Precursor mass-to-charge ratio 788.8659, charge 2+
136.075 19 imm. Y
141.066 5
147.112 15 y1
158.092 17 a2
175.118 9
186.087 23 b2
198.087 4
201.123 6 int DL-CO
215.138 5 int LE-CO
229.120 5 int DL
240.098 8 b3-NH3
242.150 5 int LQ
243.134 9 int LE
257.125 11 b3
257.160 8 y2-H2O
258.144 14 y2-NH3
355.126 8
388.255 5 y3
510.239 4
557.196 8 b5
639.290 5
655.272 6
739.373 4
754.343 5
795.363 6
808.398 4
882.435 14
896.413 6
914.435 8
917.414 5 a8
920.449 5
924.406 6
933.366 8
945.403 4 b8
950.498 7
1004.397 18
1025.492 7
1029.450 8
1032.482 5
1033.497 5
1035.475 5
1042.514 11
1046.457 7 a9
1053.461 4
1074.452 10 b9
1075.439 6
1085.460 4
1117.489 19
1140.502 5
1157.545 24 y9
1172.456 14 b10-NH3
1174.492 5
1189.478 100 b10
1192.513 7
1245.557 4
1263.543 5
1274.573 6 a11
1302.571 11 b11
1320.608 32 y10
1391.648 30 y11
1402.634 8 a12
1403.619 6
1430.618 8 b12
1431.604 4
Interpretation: NAAYDQFLEDLQK with a sodium ion in place of a proton (+21.982 Da); the site is not settled
Estimated probability: 0.90
Source protein: ADF-H domain-containing protein (g.13222, A0A1B6F2Z6) | Neutral mass: 1575.717 Da

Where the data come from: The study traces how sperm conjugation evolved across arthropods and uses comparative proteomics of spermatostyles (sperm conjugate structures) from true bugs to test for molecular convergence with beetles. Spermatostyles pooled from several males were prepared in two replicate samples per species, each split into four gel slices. Conditions of this sample: organism: Cuerna striata; material: spermatostyles (pooled from several males); extract: SDS-PAGE gel slice, in-gel tryptic digest; fraction: gel slice 4. Protein cleavage by trypsin. Acquisition was done on Orbitrap Fusion Lumos.